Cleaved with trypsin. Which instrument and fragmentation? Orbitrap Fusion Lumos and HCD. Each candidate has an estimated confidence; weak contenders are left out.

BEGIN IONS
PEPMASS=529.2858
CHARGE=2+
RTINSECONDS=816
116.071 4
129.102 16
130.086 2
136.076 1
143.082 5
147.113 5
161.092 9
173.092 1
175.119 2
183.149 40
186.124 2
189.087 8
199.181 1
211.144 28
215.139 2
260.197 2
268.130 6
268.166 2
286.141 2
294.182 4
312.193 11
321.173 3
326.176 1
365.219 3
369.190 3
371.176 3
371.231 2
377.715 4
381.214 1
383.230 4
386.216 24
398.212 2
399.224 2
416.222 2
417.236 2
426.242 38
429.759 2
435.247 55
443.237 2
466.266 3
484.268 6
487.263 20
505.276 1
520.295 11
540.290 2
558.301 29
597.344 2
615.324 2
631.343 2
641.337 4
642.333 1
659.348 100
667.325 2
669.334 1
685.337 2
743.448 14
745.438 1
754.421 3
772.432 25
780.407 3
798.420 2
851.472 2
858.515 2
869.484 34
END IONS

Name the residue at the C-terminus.
Arginine, i.e. R.

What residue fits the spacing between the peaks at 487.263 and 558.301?
The residue matching the gap of 71.038 is alanine (A), residue mass 71.037.

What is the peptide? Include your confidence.
- STPLTATPGGR: 99%

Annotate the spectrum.
175.12 → y1
386.22 → y4
487.26 → y5
558.30 → y6
659.35 → y7
772.43 → y8
869.48 → y9
435.25 → y9 2+
189.09 → b2
286.14 → b3
399.22 → b4
369.19 → y4-NH3
540.29 → y6-H2O
641.34 → y7-H2O
321.17 → y7-H2O 2+
754.42 → y8-H2O
377.72 → y8-H2O 2+
851.47 → y9-H2O
426.24 → y9-H2O 2+
268.13 → b3-H2O
381.21 → b4-H2O
161.09 → a2
371.23 → a4
173.09 → int(TA)
183.15 → int(PL-CO)
211.14 → int(PL)
215.14 → int(LT)
294.18 → int(TPL-H2O)
312.19 → int(TPL)
383.23 → int(PLTA)

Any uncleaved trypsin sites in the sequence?
No site was missed.